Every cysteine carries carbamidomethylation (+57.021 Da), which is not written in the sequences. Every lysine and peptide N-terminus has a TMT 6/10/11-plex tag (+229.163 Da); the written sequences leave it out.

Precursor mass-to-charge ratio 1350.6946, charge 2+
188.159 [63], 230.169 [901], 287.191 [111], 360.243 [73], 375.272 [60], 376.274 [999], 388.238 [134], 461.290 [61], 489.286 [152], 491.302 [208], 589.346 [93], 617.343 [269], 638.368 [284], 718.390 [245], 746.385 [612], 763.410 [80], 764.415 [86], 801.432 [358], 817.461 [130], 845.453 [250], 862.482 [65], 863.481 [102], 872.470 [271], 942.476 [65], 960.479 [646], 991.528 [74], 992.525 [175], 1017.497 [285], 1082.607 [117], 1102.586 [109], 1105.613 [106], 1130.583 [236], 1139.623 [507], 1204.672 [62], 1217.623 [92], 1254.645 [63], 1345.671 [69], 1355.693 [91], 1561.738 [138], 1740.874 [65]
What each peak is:
- y(1) +K, 376.274
- y(2) +D, 491.302
- y(3) +F, 638.368
- y(4) +Y, 801.432
- y(5) +A, 872.470
- y(7) +PL, 1082.607
- y(8) +G, 1139.623
- y(9) +D, 1254.645
- y(10) +T, 1355.693
- y(14), 1740.874
- b(1) +G, 287.191
- b(2) +T, 388.238
- b(3) +T, 489.286
- b(4) +Q, 617.343
- b(5) +E, 746.385
- b(6) +V, 845.453
- b(7) +D, 960.479
- b(8) +G, 1017.497
- b(9) +L, 1130.583
- b(10) +S, 1217.623
- b(11) +Q, 1345.671
- b(13) +TD, 1561.738
- b(7)-18, 942.476
- a(2), 360.243
- a(3), 461.290
- a(4), 589.346
- a(5), 718.390
- a(6), 817.461
- a(9), 1102.586
- whole tag, 230.169
First choice: GTTQEVDGLSQTDGPLAYFDK
Confidence: very high
Not ruled out: none found
Mods: only the fixed ones; Chemical formula: C113[13C]8H188N26[15N]2O41; Error: +1.9 ppm; Share of listed intensity explained: 90%

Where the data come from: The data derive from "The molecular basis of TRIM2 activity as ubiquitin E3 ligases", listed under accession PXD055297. Species in the dataset: Homo sapiens and Mus musculus. Recorded for this sample: method: TMT isobaric labelling, high pH reversed-phase fractionation, nanoLC-MS/MS DDA; fraction: fraction 11. The proteins were cleaved with trypsin. Acquired with HCD fragmentation.